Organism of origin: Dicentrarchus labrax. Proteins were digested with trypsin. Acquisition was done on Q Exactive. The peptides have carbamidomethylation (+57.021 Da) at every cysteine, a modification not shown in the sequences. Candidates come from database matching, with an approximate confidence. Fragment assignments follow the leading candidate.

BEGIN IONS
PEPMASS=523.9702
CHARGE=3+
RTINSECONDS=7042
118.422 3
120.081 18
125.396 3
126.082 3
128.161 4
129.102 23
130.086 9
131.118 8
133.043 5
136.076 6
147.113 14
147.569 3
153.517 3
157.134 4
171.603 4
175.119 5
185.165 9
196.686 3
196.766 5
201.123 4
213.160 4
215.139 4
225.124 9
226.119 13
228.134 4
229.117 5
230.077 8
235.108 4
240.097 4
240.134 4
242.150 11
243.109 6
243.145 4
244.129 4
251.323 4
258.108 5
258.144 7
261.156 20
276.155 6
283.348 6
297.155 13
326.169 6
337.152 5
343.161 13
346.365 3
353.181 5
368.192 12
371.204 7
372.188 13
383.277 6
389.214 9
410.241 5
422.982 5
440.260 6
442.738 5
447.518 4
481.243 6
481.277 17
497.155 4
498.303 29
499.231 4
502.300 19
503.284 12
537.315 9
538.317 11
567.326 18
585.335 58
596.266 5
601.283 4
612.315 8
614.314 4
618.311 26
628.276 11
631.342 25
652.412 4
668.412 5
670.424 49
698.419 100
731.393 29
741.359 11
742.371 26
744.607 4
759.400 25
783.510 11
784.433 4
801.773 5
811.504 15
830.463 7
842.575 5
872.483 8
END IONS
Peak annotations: y1 = 147.113, y2 = 261.156, y3 = 389.214, y4 = 502.300, y5 = 631.342, y6 = 759.400, y7 = 872.483, b3 = 383.277, b4 = 498.303, b5 = 585.335, b6 = 698.419, b7 = 811.504, y1-H2O = 129.102, y1-NH3 = 130.086, y2-H2O = 243.145, y2-NH3 = 244.129, y3-H2O = 371.204, y3-NH3 = 372.188, y5-NH3 = 614.314, y6-NH3 = 742.371, b4-NH3 = 481.277, b5-H2O = 567.326, a6 = 670.424, a7 = 783.510, int SL = 201.123, int LD = 229.117, int QE-H2O = 240.097, int IQ = 242.150, int QN = 243.109, int QE = 258.108
Best candidate: RLLDSLIQELQNK
Certainty: very strong
PTMs: none
Elemental formula: C68H120N20O22
Calculated mass: 1568.8886 Da
Mass error: +0.1 ppm
Explained intensity: 57%
Bonds covered: 10 of 12
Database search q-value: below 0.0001
Precursor neutral mass: 1568.889 Da
Order not fixed by the main ion series: R1-L3